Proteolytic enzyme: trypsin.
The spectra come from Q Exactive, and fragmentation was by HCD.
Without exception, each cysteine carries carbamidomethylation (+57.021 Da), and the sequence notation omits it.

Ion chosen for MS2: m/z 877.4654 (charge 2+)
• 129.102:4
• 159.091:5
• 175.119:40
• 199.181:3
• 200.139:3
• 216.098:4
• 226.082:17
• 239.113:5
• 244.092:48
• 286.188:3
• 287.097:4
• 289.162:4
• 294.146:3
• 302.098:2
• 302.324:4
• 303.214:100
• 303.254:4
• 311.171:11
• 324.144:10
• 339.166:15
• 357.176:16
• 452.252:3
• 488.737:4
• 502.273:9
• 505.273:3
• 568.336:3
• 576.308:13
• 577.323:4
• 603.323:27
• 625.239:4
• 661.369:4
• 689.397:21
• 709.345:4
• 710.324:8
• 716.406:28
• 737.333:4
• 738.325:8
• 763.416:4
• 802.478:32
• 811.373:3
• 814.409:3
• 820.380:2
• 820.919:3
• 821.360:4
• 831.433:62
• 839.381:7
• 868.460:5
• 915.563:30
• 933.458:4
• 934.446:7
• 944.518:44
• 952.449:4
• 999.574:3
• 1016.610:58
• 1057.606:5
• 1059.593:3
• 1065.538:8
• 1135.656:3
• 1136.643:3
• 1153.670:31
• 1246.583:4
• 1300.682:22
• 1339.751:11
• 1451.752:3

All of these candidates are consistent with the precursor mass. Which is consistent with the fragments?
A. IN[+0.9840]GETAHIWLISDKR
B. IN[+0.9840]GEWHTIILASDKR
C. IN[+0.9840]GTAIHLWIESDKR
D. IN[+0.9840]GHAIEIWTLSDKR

Best fit: B
A count of matched b and y ions gives 6 for A, 15 for B, 5 for C and 5 for D.

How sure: almost certain
Peak identities:
m/z 159.09: imm. W
m/z 175.12: y1
m/z 239.11: int(HT)
m/z 286.19: y2-NH3
m/z 302.10: int(N[+0.9840]GE)
m/z 303.21: y2
m/z 324.14: int(WH)
m/z 505.27: y4
m/z 568.34: y10-H2O++
m/z 576.31: y5
m/z 661.37: y11-H2O++
m/z 689.40: y6
m/z 710.32: a6
m/z 738.33: b6
m/z 763.42: y13++
m/z 802.48: y7
m/z 820.92: y14++
m/z 821.36: b7-H2O
m/z 868.46: precursor-H2O++
m/z 915.56: y8
m/z 934.45: b8-H2O
m/z 952.45: b8
m/z 1016.61: y9
m/z 1065.54: b9
m/z 1135.66: y10-H2O
m/z 1136.64: y10-NH3
m/z 1153.67: y10
m/z 1339.75: y11
m/z 1451.75: y12-NH3